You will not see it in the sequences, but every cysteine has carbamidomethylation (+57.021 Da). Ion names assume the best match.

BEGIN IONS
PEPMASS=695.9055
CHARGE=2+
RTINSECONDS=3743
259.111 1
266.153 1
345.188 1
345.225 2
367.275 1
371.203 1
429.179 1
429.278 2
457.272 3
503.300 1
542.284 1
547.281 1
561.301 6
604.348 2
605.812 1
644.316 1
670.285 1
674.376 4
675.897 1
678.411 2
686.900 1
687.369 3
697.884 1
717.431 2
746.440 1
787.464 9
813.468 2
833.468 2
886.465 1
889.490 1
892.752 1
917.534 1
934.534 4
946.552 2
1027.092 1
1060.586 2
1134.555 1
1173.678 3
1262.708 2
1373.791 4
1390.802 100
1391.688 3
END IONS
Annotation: 1390.80 parent; 787.46 y7; 561.30 y5; 934.53 y8; 674.38 y6; 457.27 b4; 1262.71 y11; 429.28 a4; 345.23 y3; 717.43 b6; 604.35 b5; 686.90 parent-H2O^2; 917.53 b8
Top hit: KSQLFLISEAVR
Match probability: 0.99
Modifications: none
Chemical formula: C63H107N17O18
Share of listed intensity explained: 75%
Cleavages seen: 7 of 11
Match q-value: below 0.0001
Organism: Flavobacterium johnsoniae

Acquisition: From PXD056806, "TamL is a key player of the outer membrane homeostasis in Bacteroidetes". Source organism: Flavobacterium johnsoniae. The sample: medium: CYE medium. Enzymatic digestion was performed using trypsin. Instrument | timsTOF Pro.